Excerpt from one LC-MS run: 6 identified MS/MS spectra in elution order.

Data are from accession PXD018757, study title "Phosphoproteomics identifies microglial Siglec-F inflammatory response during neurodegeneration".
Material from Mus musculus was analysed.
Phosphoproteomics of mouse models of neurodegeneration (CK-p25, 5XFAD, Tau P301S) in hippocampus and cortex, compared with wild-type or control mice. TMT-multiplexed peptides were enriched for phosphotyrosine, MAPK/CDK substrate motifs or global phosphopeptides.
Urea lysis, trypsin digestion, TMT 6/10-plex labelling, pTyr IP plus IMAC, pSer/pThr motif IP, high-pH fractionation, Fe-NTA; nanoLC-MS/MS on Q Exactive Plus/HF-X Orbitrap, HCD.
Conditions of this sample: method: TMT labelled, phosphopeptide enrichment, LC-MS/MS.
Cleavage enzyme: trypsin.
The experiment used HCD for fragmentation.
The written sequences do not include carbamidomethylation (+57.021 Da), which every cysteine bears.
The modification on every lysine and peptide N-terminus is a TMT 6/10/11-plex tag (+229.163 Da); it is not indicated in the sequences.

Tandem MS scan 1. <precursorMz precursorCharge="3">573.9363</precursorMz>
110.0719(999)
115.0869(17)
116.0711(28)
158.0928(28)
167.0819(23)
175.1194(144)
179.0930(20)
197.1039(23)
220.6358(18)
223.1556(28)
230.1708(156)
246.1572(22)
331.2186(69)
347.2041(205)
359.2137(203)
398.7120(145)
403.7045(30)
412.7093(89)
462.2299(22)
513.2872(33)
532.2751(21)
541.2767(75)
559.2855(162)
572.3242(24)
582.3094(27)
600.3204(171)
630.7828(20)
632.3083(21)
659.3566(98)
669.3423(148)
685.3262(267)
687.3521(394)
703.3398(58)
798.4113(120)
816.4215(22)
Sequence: EPGSSHLGS[Phospho]PDTAR
How sure: 95%
Protein match: Regulator of G-protein signaling 14 (Rgs14, P97492)
Residues: 195-208
Protein's organism: Mus musculus
Peak identities:
110.0719(999) H immonium
115.0869(17) unknown
116.0711(28) unknown
158.0928(28) y1-17
167.0819(23) unknown
175.1194(144) y1
179.0930(20) unknown
197.1039(23) unknown
220.6358(18) unknown
223.1556(28) unknown
230.1708(156) tag ion
246.1572(22) y2
331.2186(69) a1
347.2041(205) y3
359.2137(203) b1
398.7120(145) unknown
403.7045(30) b6-18(2+)
412.7093(89) b6(2+)
462.2299(22) y4
513.2872(33) b3
532.2751(21) b9-98(2+)
541.2767(75) precursor-98(3+)
559.2855(162) y5
572.3242(24) a4
582.3094(27) b4-18
600.3204(171) b4
630.7828(20) unknown
632.3083(21) y13-98(2+)
659.3566(98) a5
669.3423(148) b5-18
685.3262(267) y7-98
687.3521(394) b5
703.3398(58) unknown
798.4113(120) y8-98
816.4215(22) unknown

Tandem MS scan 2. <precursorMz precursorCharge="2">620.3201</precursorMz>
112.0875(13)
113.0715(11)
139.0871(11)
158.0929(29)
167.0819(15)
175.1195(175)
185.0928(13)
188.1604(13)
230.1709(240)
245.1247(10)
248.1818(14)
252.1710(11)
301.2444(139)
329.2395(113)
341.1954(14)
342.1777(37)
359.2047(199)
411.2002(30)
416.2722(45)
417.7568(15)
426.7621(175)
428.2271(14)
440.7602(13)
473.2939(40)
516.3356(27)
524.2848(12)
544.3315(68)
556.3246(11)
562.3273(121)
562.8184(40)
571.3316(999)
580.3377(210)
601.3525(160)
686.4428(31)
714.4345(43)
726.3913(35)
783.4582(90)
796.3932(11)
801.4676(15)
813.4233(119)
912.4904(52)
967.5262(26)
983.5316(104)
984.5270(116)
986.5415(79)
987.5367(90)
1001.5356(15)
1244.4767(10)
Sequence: VSGAGLS[Phospho]PSR
How sure: 99%
Protein match: 182 kDa tankyrase-1-binding protein (Tnks1bp1, P58871)
Residues: 1125-1134
Protein's organism: Mus musculus
Peak identities:
112.0875(13) R-17 immonium
113.0715(11) unknown
139.0871(11) unknown
158.0929(29) y1-17
167.0819(15) int. PS-18
175.1195(175) y1
185.0928(13) int. PS
188.1604(13) unknown
230.1709(240) tag ion
245.1247(10) y2-17
248.1818(14) unknown
252.1710(11) unknown
301.2444(139) a1
329.2395(113) b1
341.1954(14) y3-18
342.1777(37) y3-17
359.2047(199) y3
411.2002(30) unknown
416.2722(45) b2
417.7568(15) unknown
426.7621(175) unknown
428.2271(14) y4-98
440.7602(13) unknown
473.2939(40) b3
516.3356(27) a4
524.2848(12) unknown
544.3315(68) b4
556.3246(11) unknown
562.3273(121) unknown
562.8184(40) unknown
571.3316(999) precursor-98(2+)
580.3377(210) unknown
601.3525(160) b5
686.4428(31) a6
714.4345(43) b6
726.3913(35) y8-98
783.4582(90) b7-98
796.3932(11) unknown
801.4676(15) unknown
813.4233(119) y9-98
912.4904(52) unknown
967.5262(26) unknown
983.5316(104) unknown
984.5270(116) unknown
986.5415(79) unknown
987.5367(90) unknown
1001.5356(15) unknown
1244.4767(10) unknown

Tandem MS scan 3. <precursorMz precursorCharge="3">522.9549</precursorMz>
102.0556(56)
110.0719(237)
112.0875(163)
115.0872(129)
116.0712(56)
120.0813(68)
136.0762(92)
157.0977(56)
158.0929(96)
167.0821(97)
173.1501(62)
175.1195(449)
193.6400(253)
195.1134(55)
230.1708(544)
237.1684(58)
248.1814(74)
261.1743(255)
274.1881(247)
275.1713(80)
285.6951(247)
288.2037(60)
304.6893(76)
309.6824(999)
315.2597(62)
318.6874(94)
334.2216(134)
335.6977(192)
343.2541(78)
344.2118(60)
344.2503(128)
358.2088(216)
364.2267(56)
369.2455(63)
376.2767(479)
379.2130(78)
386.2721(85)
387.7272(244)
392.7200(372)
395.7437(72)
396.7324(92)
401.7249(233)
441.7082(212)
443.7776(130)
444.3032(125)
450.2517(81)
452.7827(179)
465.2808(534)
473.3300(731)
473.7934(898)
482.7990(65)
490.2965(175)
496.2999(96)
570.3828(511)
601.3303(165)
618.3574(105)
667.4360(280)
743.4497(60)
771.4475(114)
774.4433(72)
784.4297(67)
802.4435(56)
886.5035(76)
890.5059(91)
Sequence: RYS[Phospho]PSPPPK
How sure: 99%
Protein match: Serine/arginine repetitive matrix protein 1 (Srrm1, Q52KI8)
Residues: 622-630
Protein's organism: Mus musculus
Peak identities:
102.0556(56) unknown
110.0719(237) unknown
112.0875(163) R-17 immonium
115.0872(129) unknown
116.0712(56) unknown
120.0813(68) unknown
136.0762(92) Y immonium
157.0977(56) unknown
158.0929(96) unknown
167.0821(97) unknown
173.1501(62) unknown
175.1195(449) unknown
193.6400(253) b1(2+)
195.1134(55) int. PP
230.1708(544) tag ion
237.1684(58) y2(2+)
248.1814(74) unknown
261.1743(255) unknown
274.1881(247) unknown
275.1713(80) b2(2+)
285.6951(247) y3(2+)
288.2037(60) unknown
304.6893(76) unknown
309.6824(999) b3-98(2+)
315.2597(62) unknown
318.6874(94) unknown
334.2216(134) y4(2+)
335.6977(192) unknown
343.2541(78) unknown
344.2118(60) unknown
344.2503(128) unknown
358.2088(216) b4-98(2+)
364.2267(56) unknown
369.2455(63) unknown
376.2767(479) y1
379.2130(78) unknown
386.2721(85) b1
387.7272(244) unknown
392.7200(372) unknown
395.7437(72) unknown
396.7324(92) unknown
401.7249(233) b5-98(2+)
441.7082(212) b5-18(2+)
443.7776(130) unknown
444.3032(125) unknown
450.2517(81) b6-98(2+)
452.7827(179) unknown
465.2808(534) unknown
473.3300(731) y2
473.7934(898) unknown
482.7990(65) unknown
490.2965(175) precursor-98(3+)
496.2999(96) unknown
570.3828(511) y3
601.3303(165) unknown
618.3574(105) b3-98
667.4360(280) y4
743.4497(60) unknown
771.4475(114) unknown
774.4433(72) unknown
784.4297(67) unknown
802.4435(56) b5-98
886.5035(76) unknown
890.5059(91) unknown

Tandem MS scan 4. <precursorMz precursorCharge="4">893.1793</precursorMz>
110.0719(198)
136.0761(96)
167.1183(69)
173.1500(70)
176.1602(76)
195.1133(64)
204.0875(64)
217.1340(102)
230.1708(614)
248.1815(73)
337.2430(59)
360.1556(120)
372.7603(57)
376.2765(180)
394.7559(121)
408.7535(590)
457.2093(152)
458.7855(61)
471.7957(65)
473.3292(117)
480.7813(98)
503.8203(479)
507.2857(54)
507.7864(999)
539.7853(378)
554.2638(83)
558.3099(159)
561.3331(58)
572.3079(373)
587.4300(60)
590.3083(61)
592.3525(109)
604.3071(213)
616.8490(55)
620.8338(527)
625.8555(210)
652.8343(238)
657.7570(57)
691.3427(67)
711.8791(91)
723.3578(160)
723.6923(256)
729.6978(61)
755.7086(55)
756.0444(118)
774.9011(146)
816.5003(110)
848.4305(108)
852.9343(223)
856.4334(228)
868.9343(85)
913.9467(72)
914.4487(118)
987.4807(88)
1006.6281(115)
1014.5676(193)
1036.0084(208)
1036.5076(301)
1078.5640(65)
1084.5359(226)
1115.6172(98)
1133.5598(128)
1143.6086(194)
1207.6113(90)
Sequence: KNDM[Oxidation]DEPPPFDYGS[Phospho]GDEDGKSEK
How sure: 99%
Protein match: Chromodomain-helicase-DNA-binding protein 5 (Chd5, A2A8L1)
Residues: 547-569
Protein's organism: Mus musculus
Peak identities:
110.0719(198) unknown
136.0761(96) Y immonium
167.1183(69) unknown
173.1500(70) unknown
176.1602(76) unknown
195.1133(64) unknown
204.0875(64) unknown
217.1340(102) unknown
230.1708(614) tag ion
248.1815(73) unknown
337.2430(59) unknown
360.1556(120) int. PFD
372.7603(57) unknown
376.2765(180) y1
394.7559(121) unknown
408.7535(590) b3(2+)
457.2093(152) int. PPFD
458.7855(61) unknown
471.7957(65) unknown
473.3292(117) unknown
480.7813(98) unknown
503.8203(479) y5(2+)
507.2857(54) unknown
507.7864(999) unknown
539.7853(378) b5(2+)
554.2638(83) int. PPPFD
558.3099(159) unknown
561.3331(58) y6(2+)
572.3079(373) unknown
587.4300(60) b1
590.3083(61) unknown
592.3525(109) y3
604.3071(213) b6(2+)
616.8490(55) y7-18(2+)
620.8338(527) unknown
625.8555(210) y7(2+)
652.8343(238) b7(2+)
657.7570(57) unknown
691.3427(67) unknown
711.8791(91) y9(2+)
723.3578(160) unknown
723.6923(256) unknown
729.6978(61) unknown
755.7086(55) unknown
756.0444(118) unknown
774.9011(146) y11-98(2+)
816.5003(110) b3
848.4305(108) unknown
852.9343(223) unknown
856.4334(228) y12-98(2+)
868.9343(85) unknown
913.9467(72) y13-98(2+)
914.4487(118) y13-98(2+) iso1
987.4807(88) y14-98(2+)
1006.6281(115) y5
1014.5676(193) b5-64
1036.0084(208) y15-98(2+)
1036.5076(301) y15-98(2+) iso1
1078.5640(65) b5
1084.5359(226) y16-98(2+)
1115.6172(98) unknown
1133.5598(128) unknown
1143.6086(194) b6-64
1207.6113(90) b6

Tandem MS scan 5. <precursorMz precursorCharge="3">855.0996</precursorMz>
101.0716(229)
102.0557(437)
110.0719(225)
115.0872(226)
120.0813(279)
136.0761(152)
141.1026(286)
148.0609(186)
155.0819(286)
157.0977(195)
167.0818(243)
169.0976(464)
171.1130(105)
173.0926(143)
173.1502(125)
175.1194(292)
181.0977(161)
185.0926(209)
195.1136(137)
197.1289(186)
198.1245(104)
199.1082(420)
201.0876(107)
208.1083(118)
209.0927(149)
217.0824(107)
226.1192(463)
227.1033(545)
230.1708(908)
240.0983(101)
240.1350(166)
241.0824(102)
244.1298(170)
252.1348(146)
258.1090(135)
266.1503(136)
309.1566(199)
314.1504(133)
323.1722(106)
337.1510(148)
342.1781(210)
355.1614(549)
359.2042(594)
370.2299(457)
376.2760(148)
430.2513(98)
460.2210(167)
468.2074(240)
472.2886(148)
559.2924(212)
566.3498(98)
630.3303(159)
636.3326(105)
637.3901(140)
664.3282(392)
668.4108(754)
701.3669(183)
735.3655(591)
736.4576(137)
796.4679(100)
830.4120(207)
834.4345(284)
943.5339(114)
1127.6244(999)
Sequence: AS[Phospho]PVAVGSSGAGADPSFQPVLPSR
How sure: 90%
Protein match: Transcription factor Gibbin (Ahdc1, Q6PAL7)
Residues: 891-914
Protein's organism: Mus musculus
Peak identities:
101.0716(229) Q immonium
102.0557(437) unknown
110.0719(225) unknown
115.0872(226) unknown
120.0813(279) F immonium
136.0761(152) unknown
141.1026(286) unknown
148.0609(186) unknown
155.0819(286) unknown
157.0977(195) unknown
167.0818(243) unknown
169.0976(464) unknown
171.1130(105) unknown
173.0926(143) unknown
173.1502(125) unknown
175.1194(292) y1
181.0977(161) unknown
185.0926(209) unknown
195.1136(137) unknown
197.1289(186) unknown
198.1245(104) unknown
199.1082(420) unknown
201.0876(107) unknown
208.1083(118) unknown
209.0927(149) unknown
217.0824(107) unknown
226.1192(463) int. VGS-18
227.1033(545) unknown
230.1708(908) tag ion
240.0983(101) unknown
240.1350(166) unknown
241.0824(102) unknown
244.1298(170) int. VGS
252.1348(146) unknown
258.1090(135) unknown
266.1503(136) unknown
309.1566(199) unknown
314.1504(133) unknown
323.1722(106) unknown
337.1510(148) unknown
342.1781(210) y3-17
355.1614(549) unknown
359.2042(594) y3
370.2299(457) b2-98
376.2760(148) unknown
430.2513(98) unknown
460.2210(167) int. PSFQ
468.2074(240) b2
472.2886(148) y4
559.2924(212) unknown
566.3498(98) b4-98
630.3303(159) unknown
636.3326(105) a4
637.3901(140) b5-98
664.3282(392) b4
668.4108(754) y6
701.3669(183) unknown
735.3655(591) b5
736.4576(137) b6-98
796.4679(100) y7
830.4120(207) unknown
834.4345(284) b6
943.5339(114) y8
1127.6244(999) y10

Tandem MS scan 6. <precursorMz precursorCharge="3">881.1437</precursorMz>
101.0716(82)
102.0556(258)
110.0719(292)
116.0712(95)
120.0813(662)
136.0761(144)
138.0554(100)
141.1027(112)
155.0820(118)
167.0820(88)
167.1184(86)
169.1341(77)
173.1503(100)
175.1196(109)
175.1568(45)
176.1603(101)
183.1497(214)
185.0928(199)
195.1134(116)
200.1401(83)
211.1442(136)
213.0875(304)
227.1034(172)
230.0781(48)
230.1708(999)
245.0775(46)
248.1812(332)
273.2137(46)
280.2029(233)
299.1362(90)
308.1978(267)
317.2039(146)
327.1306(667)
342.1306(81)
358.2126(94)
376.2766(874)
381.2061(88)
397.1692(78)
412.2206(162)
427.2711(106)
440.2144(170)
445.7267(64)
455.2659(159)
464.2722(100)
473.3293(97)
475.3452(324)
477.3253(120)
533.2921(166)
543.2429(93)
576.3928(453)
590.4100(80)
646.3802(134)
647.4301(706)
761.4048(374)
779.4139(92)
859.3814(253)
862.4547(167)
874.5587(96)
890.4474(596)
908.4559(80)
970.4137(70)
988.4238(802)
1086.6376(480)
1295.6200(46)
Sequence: SFS[Phospho]LDEPPLFIPDNIATVK
How sure: 99%
Protein match: PHD finger protein 3 (Phf3, B2RQG2)
Residues: 658-676
Protein's organism: Mus musculus
Peak identities:
101.0716(82) unknown
102.0556(258) E immonium
110.0719(292) unknown
116.0712(95) unknown
120.0813(662) F immonium
136.0761(144) unknown
138.0554(100) unknown
141.1027(112) unknown
155.0820(118) unknown
167.0820(88) unknown
167.1184(86) int. PP-28
169.1341(77) unknown
173.1503(100) unknown
175.1196(109) unknown
175.1568(45) unknown
176.1603(101) unknown
183.1497(214) int. PL-28
185.0928(199) int. PD-28
195.1134(116) int. PP
200.1401(83) unknown
211.1442(136) int. PL
213.0875(304) int. PD
227.1034(172) int. EP
230.0781(48) int. DN
230.1708(999) tag ion
245.0775(46) int. DE
248.1812(332) unknown
273.2137(46) unknown
280.2029(233) unknown
299.1362(90) unknown
308.1978(267) int. PPL
317.2039(146) b1
327.1306(667) int. PDN
342.1306(81) int. DEP
358.2126(94) int. PLF
376.2766(874) y1
381.2061(88) unknown
397.1692(78) unknown
412.2206(162) unknown
427.2711(106) unknown
440.2144(170) int. IPDN
445.7267(64) unknown
455.2659(159) int. PPLF
464.2722(100) b2
473.3293(97) unknown
475.3452(324) y2
477.3253(120) unknown
533.2921(166) b3-98
543.2429(93) unknown
576.3928(453) y3
590.4100(80) unknown
646.3802(134) b4-98
647.4301(706) y4
761.4048(374) b5-98
779.4139(92) unknown
859.3814(253) b5
862.4547(167) unknown
874.5587(96) y6
890.4474(596) b6-98
908.4559(80) unknown
970.4137(70) b6-18
988.4238(802) b6
1086.6376(480) y8
1295.6200(46) b9